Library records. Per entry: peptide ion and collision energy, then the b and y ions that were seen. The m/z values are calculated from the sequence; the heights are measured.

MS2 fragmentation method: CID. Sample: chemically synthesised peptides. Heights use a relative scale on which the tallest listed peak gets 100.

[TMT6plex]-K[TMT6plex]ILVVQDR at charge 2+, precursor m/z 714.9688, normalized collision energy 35
290.1459|2 y2+
418.2045|4 y3+
456.8360|33 b4++
506.3702|26 b5++
517.2729|11 y4+
570.3995|23 b6++
587.4281|43 b1+
616.3413|12 y5+
627.9129|72 b7++
700.5121|21 b2+
729.4254|14 y6+
813.5963|25 b3+
842.5094|32 y7+
912.6647|34 b4+
1011.7330|21 b5+
1139.7916|9 b6+
1254.8186|100 b7+

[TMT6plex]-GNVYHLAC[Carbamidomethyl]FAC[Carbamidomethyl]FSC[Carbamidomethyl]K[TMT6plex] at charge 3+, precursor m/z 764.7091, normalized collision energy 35
287.1917|1 b1+
376.2757|32 y1+
400.7163|47 b5++
401.2346|15 b2+
457.2583|34 b6++
465.7224|4 y5++
492.7769|56 b7++
500.3030|12 b3+
501.2409|7 y6++
536.3064|28 y2+
572.7922|28 b8++
574.7751|8 y7++
623.3384|56 y3+
646.3264|43 b9++
654.7905|9 y8++
663.3663|34 b4+
681.8450|100 b10++
690.3090|29 y9++
746.8511|49 y10++
770.4068|21 y4+
800.4252|21 b5+
815.3805|21 y11++
835.3945|37 b12++
878.9105|12 b13++
896.9122|4 y12++
913.5093|19 b6+
930.4375|56 y5+
946.4464|8 y13++
958.9258|12 b14++
984.5464|10 b7+
1001.4746|44 y6+
1003.4678|10 y14++
1144.5770|2 b8+
1148.5430|15 y7+
1291.6455|3 b9+
1308.5736|12 y8+
1362.6826|3 b10+
1379.6107|7 y9+
1492.6948|2 y10+

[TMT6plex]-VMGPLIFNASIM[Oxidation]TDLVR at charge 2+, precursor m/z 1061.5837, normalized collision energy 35
329.2386|33 b1+
387.2714|33 y3+
460.2791|67 b2+
517.3006|67 b3+
727.4374|67 b5+
840.5215|100 b6+
987.5899|33 b7+
1021.5347|100 y9+
1172.6699|33 b9+
1282.6460|100 y11+
1605.8669|33 y14+
1662.8883|67 y15+
1793.9288|67 y16+

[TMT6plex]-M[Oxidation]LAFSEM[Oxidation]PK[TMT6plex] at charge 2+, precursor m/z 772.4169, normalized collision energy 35
473.3285|5 y2+
708.3952|100 b4+
924.4698|3 b6+
983.5070|3 y6+

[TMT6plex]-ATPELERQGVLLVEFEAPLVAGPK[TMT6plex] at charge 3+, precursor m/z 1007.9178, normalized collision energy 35
301.2073|2 b1+
376.2757|8 y1+
402.2550|6 b2+
455.7998|6 y7++
473.3285|19 y2+
491.3184|2 y8++
513.7927|2 b7++
530.3500|37 y3+
601.3871|41 y4+
628.3503|5 b4+
629.3738|2 y10++
655.8669|4 b10++
700.4555|15 y5+
712.4089|9 b11++
741.4344|2 b5+
768.9510|25 b12++
799.9714|1 y13++
813.5396|5 y6+
818.4852|31 b13++
870.4770|8 b6+
883.0065|57 b14++
906.0476|1 y15++
910.5923|88 y7+
956.5407|22 b15++
981.6295|24 y8+
1021.0620|53 b16++
1026.5781|2 b7+
1056.5806|100 b17++
1076.6382|10 y18++
1105.1069|5 b18++
1110.6720|11 y9+
1161.6489|19 b19++
1197.7015|8 y20++
1211.6582|41 b9+
1246.7018|36 b21++
1257.7405|14 y10+
1262.2228|1 y21++
1275.2125|13 b22++
1310.7266|13 b10+
1323.7389|2 b23++
1361.2731|10 y23++
1386.7831|9 y11+
1423.8107|7 b11+
1485.8514|5 y12+
1536.8947|4 b12+
1598.9355|1 y13+
1635.9631|5 b13+
1712.0195|2 y14+
1765.0057|3 b14+
1912.0741|2 b15+

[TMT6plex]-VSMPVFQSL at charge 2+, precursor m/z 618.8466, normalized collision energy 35
219.1339|13 y2+
329.2386|11 b1+
347.1925|15 y3+
416.2707|6 b2+
494.2609|33 y4+
547.3112|59 b3+
593.3293|2 y5+
690.3821|48 y6+
743.4323|100 b5+
821.4226|4 y7+
890.5007|41 b6+
908.4546|4 y8+
1018.5593|46 b7+

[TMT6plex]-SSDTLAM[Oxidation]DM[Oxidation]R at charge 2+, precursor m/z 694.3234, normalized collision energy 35
322.1544|57 y2+
519.2612|57 b3+
869.3856|43 y7+
1066.4924|100 b8+

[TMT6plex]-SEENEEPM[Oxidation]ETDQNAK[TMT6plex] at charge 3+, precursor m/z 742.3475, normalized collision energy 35
345.2108|8 y4++
376.2757|21 y1+
402.7243|1 y5++
446.2448|2 b2+
447.3128|20 y2+
453.2481|2 y6++
517.7694|1 y7++
561.3558|20 y3+
575.2874|2 b3+
591.2871|2 y8++
639.8135|100 y9++
689.4144|15 y4+
704.3348|6 y10++
768.8561|2 y11++
804.4413|12 y5+
818.3729|10 b5+
890.3989|4 y13++
905.4890|7 y6+
947.4155|92 b6+
1034.5316|2 y7+
1191.5037|4 b8+
1278.6198|1 y9+
1320.5463|4 b9+
1421.5940|1 b10+
1536.7050|1 y11+

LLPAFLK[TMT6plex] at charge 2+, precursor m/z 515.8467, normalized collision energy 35
227.1754|3 b2+
324.2282|2 b3+
376.2757|15 y1+
395.2653|4 b4+
402.7627|100 y5++
459.3047|3 y6++
489.3598|11 y2+
542.3337|7 b5+
636.4282|5 y3+
655.4178|9 b6+
804.5181|8 y5+

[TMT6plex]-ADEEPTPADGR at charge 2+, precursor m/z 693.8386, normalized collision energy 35
232.1404|48 y2+
301.2073|5 b1+
347.1674|2 y3+
416.2343|47 b2+
515.2573|11 y5+
545.2769|24 b3+
616.3049|2 y6+
674.3195|60 b4+
713.3577|49 y7+
771.3722|2 b5+
842.4003|11 y8+
872.4199|24 b6+
971.4429|32 y9+
1040.5098|6 b8+
1086.4698|7 y10+
1155.5367|100 b9+
1212.5582|4 b10+

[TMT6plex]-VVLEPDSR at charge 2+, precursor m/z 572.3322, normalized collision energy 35
175.1190|2 y1+
262.1510|71 y2+
329.2386|6 b1+
428.3070|5 b2+
474.2307|17 y4+
541.3911|5 b3+
603.2733|1 y5+
670.4337|35 b4+
716.3574|4 y6+
815.4258|8 y7+
882.5134|100 b6+
969.5454|1 b7+